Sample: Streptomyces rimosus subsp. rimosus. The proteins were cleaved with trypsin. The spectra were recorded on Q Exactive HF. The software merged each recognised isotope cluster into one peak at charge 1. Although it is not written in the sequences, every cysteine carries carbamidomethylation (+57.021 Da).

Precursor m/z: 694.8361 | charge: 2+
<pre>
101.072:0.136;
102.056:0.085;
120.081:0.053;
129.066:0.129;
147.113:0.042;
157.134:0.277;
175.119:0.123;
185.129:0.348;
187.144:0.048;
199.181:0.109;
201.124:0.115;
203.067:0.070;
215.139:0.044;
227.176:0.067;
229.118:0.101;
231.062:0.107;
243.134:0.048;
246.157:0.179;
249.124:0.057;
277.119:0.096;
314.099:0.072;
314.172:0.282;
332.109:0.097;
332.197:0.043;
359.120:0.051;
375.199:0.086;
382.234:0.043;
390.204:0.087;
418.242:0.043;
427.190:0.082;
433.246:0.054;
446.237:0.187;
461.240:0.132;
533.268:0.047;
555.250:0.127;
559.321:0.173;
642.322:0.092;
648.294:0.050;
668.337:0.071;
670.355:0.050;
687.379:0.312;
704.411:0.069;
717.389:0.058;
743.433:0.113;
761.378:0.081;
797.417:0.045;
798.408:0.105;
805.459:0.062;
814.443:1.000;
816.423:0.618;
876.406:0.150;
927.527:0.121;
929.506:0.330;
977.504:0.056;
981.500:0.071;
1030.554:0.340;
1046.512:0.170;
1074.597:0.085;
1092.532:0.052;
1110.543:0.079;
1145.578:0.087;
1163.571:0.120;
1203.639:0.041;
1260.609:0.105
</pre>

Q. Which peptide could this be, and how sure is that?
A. GAN[Deamidated]DTLEQLAEAR - 99%

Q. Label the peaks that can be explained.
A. [(101.072, "a(2)"), (102.056, "immonium E"), (129.066, "b(2)"), (175.119, "y(1)"), (246.157, "y(2)"), (314.099, "N[Deamidated]DT-H2O internal"), (314.172, "LAE internal"), (332.109, "N[Deamidated]DT internal"), (359.120, "b(4)"), (375.199, "y(3)"), (446.237, "y(4)"), (559.321, "y(5)"), (670.355, "y(6)-NH3"), (687.379, "y(6)"), (798.408, "y(7)-H2O"), (816.423, "y(7)"), (929.506, "y(8)"), (1030.554, "y(9)"), (1145.578, "y(10)"), (1260.609, "y(11)")]

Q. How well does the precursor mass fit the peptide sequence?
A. The calculated m/z equals 694.8362; accordingly, the error equals -0.2 ppm.

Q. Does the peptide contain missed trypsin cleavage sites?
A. None present.